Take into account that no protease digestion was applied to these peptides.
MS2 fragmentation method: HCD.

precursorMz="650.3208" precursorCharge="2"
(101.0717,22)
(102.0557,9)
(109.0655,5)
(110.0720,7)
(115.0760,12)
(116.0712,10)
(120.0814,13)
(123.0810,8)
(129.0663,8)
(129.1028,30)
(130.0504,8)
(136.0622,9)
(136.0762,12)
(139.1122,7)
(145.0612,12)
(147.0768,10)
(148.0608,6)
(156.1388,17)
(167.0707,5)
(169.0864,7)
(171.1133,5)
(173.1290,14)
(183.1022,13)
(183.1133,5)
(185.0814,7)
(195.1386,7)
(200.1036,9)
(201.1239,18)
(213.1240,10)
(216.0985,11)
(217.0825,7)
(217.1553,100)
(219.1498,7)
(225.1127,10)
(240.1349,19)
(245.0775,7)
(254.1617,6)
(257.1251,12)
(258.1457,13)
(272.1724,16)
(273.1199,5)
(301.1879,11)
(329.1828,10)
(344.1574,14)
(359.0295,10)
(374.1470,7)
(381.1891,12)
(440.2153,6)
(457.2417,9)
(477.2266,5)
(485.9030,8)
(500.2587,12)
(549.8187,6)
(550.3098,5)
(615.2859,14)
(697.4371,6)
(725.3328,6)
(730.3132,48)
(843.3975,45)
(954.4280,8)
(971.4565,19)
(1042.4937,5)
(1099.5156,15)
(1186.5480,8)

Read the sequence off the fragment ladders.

A precursor at m/z 650.3208 with charge 2+ means a neutral mass of 1298.627 Da.

Series: y; read from: C-terminus; start: water plus a proton (19.018):
y2 272.1724: +253.1546 = a mass that would fit P + R
y4 500.2587: +228.0863 = a mass that would fit M + P, or N + N
y5 615.2859: +115.0272 = D
y6 730.3132: +115.0273 = D
y7 843.3975: +113.0843 = L/I
y8 971.4565: +128.0590 = Q
y9 1042.4937: +71.0372 = A
y10 1099.5156: +57.0219 = G
y11 1186.5480: +87.0324 = S
From the final y ion to the full peptide (MH+): 113.09 = L/I

Take a proton (1.007) as the start and read the b series from the N-terminus:
b2 201.1239: +200.1166 = a mass that would fit L/I + S, or T + V
b3 258.1457: +57.0218 = G
b4 329.1828: +71.0371 = A
b5 457.2417: +128.0589 = Q

Putting the steps together: LSGAQLDD{228.0863}{253.1546}. This is not a full sequence. L = Leu or Ile.

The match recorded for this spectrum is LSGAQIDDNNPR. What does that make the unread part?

NN accounts for the 228.0863 gap (calc. 228.086).
PR accounts for the 253.1546 gap (calc. 253.154).
The whole peptide comes to 1298.621 Da, against 1298.627 measured.

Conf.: secure
Identified fragments: 730.3132 is y6, 843.3975 is y7, 101.0717 is Imm-Q, 240.1349 is b3-H2O, 971.4565 is y8, 201.1239 is b2, 272.1724 is y2, 1099.5156 is y10, 173.1290 is a2, 344.1574 is int. SGAQ, 615.2859 is y5, 258.1457 is b3, 500.2587 is y4, 257.1251 is int. GAQ, 301.1879 is a4, 216.0985 is int. SGA, 329.1828 is b4, 457.2417 is b5, 954.4280 is y8-NH3, 1186.5480 is y11, 440.2153 is b5-NH3, 254.1617 is y2-H2O, 477.2266 is y8-H2O^2, 1042.4937 is y9, 183.1133 is b2-H2O